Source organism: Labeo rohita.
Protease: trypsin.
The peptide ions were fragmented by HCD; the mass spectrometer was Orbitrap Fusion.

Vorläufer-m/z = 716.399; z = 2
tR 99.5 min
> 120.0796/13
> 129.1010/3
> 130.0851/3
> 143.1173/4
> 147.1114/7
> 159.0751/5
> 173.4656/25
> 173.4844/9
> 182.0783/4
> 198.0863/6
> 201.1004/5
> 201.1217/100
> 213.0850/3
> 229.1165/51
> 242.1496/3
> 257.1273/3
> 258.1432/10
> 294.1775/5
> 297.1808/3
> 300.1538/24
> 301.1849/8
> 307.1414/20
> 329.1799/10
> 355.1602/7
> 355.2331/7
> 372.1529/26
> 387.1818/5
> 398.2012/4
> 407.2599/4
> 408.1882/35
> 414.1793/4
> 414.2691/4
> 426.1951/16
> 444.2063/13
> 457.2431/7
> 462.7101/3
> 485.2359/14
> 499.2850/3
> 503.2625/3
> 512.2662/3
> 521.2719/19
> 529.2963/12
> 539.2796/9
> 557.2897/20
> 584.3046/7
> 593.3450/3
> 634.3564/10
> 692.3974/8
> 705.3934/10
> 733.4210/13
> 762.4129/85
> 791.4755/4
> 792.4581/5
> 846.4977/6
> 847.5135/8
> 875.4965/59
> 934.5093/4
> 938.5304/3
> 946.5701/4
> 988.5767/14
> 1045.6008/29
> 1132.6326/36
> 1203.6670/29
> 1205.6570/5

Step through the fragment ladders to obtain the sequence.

Neutral mass 1430.783 Da (precursor m/z 716.399, 2+).

Here is the y series, read from the C-terminus and starting from water plus a proton (19.018):
y1 147.1114: +128.0936 = K
y2 307.1414: +160.0300 = C(+57.02)
y3 408.1882: +101.0468 = T
y4 521.2719: +113.0837 = L/I
y5 634.3564: +113.0845 = L/I
y6 705.3934: +71.0370 = A
y7 762.4129: +57.0195 = G
y8 875.4965: +113.0836 = L/I
y9 988.5767: +113.0802 = L/I
y10 1045.6008: +57.0241 = G
y11 1132.6326: +87.0318 = S
y12 1203.6670: +71.0344 = A
The whole peptide (MH+) lies 228.12 above the last y ion, matching a mass that would fit D + L/I, or E + V

Reading from the N-terminal end, the b series starts at a proton (1.007):
b2 229.1165: +228.1092 = a mass that would fit D + L/I, or E + V, or M + P
b3 300.1538: +71.0373 = A
b4 387.1818: +87.0280 = S
b5 444.2063: +57.0245 = G
b6 557.2897: +113.0834 = L/I

Together the steps give [228.1092]ASGLLGALLTC[Carbamidomethyl]K, with each open stretch written as its mass. Each L may be isoleucine.

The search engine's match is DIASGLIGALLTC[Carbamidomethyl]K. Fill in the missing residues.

228.1092 Da is DI, whose residues add up to 228.111.
The whole peptide comes to 1430.780 Da, against 1430.783 measured.

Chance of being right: 0.99
Matched peaks: 147.1114 -> y1 +K | 307.1414 -> y2 +C[Carbamidomethyl] | 408.1882 -> y3 +T | 521.2719 -> y4 +L | 634.3564 -> y5 +L | 705.3934 -> y6 +A | 762.4129 -> y7 +G | 875.4965 -> y8 +I | 988.5767 -> y9 +L | 1045.6008 -> y10 +G | 1132.6326 -> y11 +S | 1203.6670 -> y12 +A | 229.1165 -> b2 +DI | 300.1538 -> b3 +A | 387.1818 -> b4 +S | 444.2063 -> b5 +G | 557.2897 -> b6 +L | 129.1010 -> y1-H2O | 130.0851 -> y1-NH3 | 503.2625 -> y4-H2O | 426.1951 -> b5-H2O | 539.2796 -> b6-H2O | 201.1217 -> a2 | 529.2963 -> a6 | 159.0751 -> int AS | 242.1496 -> int IGA | 258.1432 -> int SGL | 329.1799 -> int IASG | 355.2331 -> int LIGA